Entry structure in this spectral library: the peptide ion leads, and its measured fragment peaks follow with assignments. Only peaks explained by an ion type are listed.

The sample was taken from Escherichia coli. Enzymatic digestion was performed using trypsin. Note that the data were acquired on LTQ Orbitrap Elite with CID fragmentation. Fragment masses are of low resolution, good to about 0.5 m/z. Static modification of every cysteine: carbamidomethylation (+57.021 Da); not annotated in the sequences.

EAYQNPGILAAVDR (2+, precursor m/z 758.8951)
290.0	14	y_2
346.0	6	b_3-18
389.1	16	y_3
460.2	32	y_4
461.1	4	y_4 isotope
492.3	5	b_4
531.3	25	y_5
532.2	10	y_5 isotope
588.1	24	b_5-18
606.2	28	b_5
607.3	4	b_5 isotope
644.3	48	y_6
645.3	13	y_6 isotope
686.3	6	b_6-17
703.4	4	b_6
814.4	6	y_8
855.4	11	b_8-18
873.4	8	b_8
874.4	4	b_8 isotope
911.4	100	y_9
912.4	35	y_9 isotope
969.4	5	b_9-17
986.5	4	b_9
1025.5	29	y_10
1026.6	13	y_10 isotope
1040.6	4	b_10-17
1057.4	6	b_10
1153.4	6	y_11
1227.4	6	b_12
How sure: 99%

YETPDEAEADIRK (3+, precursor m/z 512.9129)
208.7	4	y_3^2
264.9	70	a_2
292.9	78	b_2
394.1	19	b_3
468.1	8	b_8^2
495.0	42	b_9-18^2
506.9	14	precursor-18^3
572.2	28	y_10^2
602.5	4	y_5
613.9	15	y_11-18^2
622.9	100	y_11^2
How sure: 99%